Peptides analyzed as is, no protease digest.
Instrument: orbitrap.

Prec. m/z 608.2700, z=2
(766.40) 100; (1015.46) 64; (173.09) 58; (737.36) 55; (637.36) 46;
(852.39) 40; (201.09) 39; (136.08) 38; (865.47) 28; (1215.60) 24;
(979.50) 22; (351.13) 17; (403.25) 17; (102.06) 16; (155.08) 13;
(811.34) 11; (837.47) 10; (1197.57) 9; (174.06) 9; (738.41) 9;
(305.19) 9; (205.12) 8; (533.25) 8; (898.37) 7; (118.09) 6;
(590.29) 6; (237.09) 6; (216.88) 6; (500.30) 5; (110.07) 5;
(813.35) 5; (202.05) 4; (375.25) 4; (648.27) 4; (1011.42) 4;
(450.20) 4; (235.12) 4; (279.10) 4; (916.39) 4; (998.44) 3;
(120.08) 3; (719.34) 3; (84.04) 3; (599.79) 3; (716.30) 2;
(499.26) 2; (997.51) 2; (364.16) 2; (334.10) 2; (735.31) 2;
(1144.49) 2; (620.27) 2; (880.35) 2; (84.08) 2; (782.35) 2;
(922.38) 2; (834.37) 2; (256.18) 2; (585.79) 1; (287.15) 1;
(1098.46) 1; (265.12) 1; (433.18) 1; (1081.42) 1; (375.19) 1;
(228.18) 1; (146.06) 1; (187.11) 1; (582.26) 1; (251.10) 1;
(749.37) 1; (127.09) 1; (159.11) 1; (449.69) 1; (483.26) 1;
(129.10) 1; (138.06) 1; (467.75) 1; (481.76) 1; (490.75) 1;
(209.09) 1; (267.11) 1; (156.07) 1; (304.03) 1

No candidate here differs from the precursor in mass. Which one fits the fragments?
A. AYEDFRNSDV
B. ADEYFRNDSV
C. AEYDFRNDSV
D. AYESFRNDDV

C
For the b and y ions, the match counts are 7 for A, 8 for B, 11 for C and 4 for D.

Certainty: 99%
Matched peaks:
ion	m/z
imm E-18	84.04
imm E	102.06
y1	118.09
imm F	120.08
imm Y	136.08
a2	173.09
y2-18	187.11
b2	201.09
y2	205.12
internal YD-28	251.10
internal YD	279.10
internal DFRN	533.25
y5	590.29
y6-18	719.34
y6	737.36
b6	782.35
y7-18	834.37
y7	852.39
b8	1011.42
y8	1015.46
b9-17	1081.42
b9	1098.46
y9	1144.49